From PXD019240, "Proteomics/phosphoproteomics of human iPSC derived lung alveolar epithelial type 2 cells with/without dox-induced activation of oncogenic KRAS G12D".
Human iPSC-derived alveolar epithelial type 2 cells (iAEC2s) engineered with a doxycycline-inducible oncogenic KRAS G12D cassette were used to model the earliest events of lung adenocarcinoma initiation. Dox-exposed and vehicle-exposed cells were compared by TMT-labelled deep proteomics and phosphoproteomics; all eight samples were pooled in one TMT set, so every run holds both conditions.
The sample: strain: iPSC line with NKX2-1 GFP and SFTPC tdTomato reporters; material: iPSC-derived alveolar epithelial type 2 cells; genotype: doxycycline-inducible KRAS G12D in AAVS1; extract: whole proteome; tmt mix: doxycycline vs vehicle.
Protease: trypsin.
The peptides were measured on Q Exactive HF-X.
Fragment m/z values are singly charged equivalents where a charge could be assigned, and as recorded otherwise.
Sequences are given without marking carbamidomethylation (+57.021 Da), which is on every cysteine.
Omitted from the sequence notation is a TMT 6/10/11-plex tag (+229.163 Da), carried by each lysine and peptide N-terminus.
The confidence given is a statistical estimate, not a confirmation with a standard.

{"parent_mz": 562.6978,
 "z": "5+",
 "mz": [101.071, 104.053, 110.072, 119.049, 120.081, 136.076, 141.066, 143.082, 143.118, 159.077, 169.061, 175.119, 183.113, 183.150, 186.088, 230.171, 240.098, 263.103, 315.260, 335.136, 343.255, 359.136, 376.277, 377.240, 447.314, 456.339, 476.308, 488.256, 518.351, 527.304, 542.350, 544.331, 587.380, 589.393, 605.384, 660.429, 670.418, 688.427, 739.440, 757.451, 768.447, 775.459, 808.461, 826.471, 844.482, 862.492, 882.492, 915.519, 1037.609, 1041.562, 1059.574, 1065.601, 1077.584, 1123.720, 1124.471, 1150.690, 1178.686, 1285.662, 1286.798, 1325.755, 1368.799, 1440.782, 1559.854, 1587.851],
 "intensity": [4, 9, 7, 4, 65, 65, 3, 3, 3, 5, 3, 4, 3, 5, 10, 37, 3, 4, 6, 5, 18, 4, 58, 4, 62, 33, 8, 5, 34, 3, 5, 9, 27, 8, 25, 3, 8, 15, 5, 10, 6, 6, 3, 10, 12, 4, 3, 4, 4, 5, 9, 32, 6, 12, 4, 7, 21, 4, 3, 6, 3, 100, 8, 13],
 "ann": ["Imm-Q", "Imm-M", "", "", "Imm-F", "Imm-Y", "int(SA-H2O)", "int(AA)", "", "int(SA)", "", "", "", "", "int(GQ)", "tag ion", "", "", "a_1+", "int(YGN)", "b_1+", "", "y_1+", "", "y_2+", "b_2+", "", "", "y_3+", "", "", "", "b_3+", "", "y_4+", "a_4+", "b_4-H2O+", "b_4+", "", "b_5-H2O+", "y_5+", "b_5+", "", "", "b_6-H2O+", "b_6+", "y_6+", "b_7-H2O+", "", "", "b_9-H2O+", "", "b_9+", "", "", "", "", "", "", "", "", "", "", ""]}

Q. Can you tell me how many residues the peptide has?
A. The peptide is 23 residues long.

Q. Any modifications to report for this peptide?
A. No, there is none to report.

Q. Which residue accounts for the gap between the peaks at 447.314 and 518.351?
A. A gap of 71.037 fits alanine (A), residue mass 71.037.

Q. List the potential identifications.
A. IIMTSSASGIYGNFGQANYSAAK
Certainty: 99%
Alternative assignments: none

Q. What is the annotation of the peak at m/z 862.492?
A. Ion b_6+ is the peak at m/z 862.492: the first 6 residues (IIMTSS), charge 1+.